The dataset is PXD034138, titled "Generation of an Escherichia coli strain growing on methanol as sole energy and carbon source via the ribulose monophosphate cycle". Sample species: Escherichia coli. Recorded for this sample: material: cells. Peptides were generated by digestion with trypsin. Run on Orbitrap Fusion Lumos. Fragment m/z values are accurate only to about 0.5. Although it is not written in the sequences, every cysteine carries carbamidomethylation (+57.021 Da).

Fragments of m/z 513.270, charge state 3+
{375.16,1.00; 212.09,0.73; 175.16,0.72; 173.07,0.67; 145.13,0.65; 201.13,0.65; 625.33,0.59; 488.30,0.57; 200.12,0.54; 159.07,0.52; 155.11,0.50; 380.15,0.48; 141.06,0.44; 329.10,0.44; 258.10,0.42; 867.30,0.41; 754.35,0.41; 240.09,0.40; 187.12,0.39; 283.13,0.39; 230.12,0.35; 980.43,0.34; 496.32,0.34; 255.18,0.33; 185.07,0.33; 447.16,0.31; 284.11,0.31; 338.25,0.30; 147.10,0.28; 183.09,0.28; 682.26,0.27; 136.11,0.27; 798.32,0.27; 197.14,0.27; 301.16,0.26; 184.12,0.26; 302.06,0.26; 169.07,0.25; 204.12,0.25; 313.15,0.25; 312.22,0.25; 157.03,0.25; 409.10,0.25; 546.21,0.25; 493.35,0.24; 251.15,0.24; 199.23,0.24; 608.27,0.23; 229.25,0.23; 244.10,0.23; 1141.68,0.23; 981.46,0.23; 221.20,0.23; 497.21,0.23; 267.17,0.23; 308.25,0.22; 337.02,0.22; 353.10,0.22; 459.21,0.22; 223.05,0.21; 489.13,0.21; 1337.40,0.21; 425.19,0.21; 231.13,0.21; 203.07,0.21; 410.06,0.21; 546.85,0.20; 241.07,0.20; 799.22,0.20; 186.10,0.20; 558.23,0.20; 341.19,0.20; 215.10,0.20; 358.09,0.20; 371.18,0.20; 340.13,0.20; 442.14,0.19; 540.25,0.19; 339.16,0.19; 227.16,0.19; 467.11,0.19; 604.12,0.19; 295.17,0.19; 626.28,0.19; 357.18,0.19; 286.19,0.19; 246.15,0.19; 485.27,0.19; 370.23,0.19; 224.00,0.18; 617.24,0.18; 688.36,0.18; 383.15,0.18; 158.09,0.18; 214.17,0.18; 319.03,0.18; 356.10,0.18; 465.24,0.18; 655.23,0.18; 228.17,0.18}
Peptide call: GATAEQLLEHLGNGK (98%)
Elemental formula: C65H108N20O23; Calculated mass: 1536.7896 Da; Species: Escherichia coli; Observed mass: 1536.788 Da; Order taken from the database: G1-T3, E5-Q6, G12-N13
Identified fragments: [(147.10, "y1"), (187.12, "y2-17"), (204.12, "y2"), (212.09, "b3-18"), (230.12, "b3"), (283.13, "b4-18"), (301.16, "b4"), (313.15, "y6^2"), (357.18, "y4-18"), (375.16, "y4"), (488.30, "y5"), (489.13, "y5 iso1"), (540.25, "b6-18"), (558.23, "b6"), (608.27, "y6-17"), (625.33, "y6"), (626.28, "y6 iso1"), (754.35, "y7"), (867.30, "y8"), (980.43, "y9"), (981.46, "y9 iso1")]